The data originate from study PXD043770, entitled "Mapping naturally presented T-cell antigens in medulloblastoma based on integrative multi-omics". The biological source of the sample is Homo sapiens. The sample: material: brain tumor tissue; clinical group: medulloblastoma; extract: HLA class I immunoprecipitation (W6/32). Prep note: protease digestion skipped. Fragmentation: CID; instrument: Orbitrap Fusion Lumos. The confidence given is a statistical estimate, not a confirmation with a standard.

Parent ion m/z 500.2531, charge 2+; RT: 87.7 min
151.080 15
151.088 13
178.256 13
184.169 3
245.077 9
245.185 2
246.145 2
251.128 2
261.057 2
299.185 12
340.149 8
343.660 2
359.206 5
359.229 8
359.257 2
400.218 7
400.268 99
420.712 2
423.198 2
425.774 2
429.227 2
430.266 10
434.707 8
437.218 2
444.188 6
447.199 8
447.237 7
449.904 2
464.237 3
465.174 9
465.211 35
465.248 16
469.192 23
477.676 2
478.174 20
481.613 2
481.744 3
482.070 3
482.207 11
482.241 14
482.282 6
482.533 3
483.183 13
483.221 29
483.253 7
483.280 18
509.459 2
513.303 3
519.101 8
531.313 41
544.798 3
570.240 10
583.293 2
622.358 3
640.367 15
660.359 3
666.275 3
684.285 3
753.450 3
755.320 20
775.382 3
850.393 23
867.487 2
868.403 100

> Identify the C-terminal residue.
Leucine or isoleucine [L/I].

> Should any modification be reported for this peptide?
Yes, specifically cyclisation to pyroglutamate on the N-terminus.

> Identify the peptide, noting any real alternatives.
  (pyro)-QLDETNALL (prob. 99%)

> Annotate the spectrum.
245.19 [y_2]; 340.15 [b_3]; 400.22 [internal-TNAL]; 430.27 [y_4]; 469.19 [b_4]; 513.30 [y_5-H2O]; 531.31 [y_5]; 570.24 [b_5]; 660.36 [y_6]; 666.28 [b_6-H2O]; 684.29 [b_6]; 755.32 [b_7]; 775.38 [y_7]; 850.39 [b_8-H2O]; 868.40 [b_8]